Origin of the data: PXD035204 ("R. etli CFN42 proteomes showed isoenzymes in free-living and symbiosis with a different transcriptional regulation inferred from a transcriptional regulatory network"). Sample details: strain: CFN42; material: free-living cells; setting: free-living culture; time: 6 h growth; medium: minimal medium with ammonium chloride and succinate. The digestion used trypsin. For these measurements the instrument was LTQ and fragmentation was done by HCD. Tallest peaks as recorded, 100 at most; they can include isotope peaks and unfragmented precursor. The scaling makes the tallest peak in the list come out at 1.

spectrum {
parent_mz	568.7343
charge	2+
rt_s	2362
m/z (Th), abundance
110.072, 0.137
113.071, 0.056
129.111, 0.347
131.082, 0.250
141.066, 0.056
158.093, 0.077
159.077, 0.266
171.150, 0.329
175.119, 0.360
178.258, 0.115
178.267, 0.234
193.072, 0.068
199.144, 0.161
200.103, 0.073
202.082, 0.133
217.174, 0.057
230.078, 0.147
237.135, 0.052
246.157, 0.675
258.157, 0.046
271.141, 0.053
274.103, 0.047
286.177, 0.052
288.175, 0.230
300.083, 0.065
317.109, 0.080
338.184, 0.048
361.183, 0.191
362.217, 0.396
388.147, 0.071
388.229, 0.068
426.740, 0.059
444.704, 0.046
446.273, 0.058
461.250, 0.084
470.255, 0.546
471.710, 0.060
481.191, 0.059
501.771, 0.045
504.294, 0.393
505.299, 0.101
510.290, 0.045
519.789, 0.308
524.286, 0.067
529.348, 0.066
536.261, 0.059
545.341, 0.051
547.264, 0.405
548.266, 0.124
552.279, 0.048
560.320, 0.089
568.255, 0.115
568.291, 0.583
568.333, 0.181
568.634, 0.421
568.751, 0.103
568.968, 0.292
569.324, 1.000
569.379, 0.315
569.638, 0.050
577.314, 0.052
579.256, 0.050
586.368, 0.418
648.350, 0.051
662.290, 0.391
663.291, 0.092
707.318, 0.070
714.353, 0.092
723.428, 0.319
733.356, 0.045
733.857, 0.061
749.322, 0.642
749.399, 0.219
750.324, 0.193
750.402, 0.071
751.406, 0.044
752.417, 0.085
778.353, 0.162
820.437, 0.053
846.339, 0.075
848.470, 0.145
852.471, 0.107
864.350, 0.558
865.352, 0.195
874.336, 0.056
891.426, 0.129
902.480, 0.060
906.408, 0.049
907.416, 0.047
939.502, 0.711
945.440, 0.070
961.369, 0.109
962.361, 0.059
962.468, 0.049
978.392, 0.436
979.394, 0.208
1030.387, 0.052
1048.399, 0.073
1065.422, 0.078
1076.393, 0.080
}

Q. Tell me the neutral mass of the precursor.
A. Neutral mass = 2 × (m/z − 1.00728) = 1135.454 Da.

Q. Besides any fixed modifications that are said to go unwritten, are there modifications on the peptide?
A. None.

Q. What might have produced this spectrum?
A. ASNDSDWDAR - very strong, 99%

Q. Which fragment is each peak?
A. a2+ = 131.082; b2-H2O+ = 141.066; y1-NH3+ = 158.093; b2+ = 159.077; y1+ = 175.119; y2+ = 246.157; internal SND = 317.109; y3+ = 361.183; b4+ = 388.147; y8-NH3++ = 481.191; y4+ = 547.264; y4+ iso1 = 548.266; y5+ = 662.290; y5+ iso1 = 663.291; y6+ = 749.322; y6+ iso1 = 750.324; y7-H2O+ = 846.339; y7+ = 864.350; y7+ iso1 = 865.352; y8-NH3+ = 961.369; y8+ = 978.392; y8+ iso1 = 979.394; y9-NH3+ = 1048.399; y9+ = 1065.422

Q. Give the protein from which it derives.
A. Porin (ropAch1, Q2KAI4), residues 78 to 87 (other genes whose proteins hold it: 1).

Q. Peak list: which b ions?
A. b2 and b4.

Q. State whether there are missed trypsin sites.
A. Zero.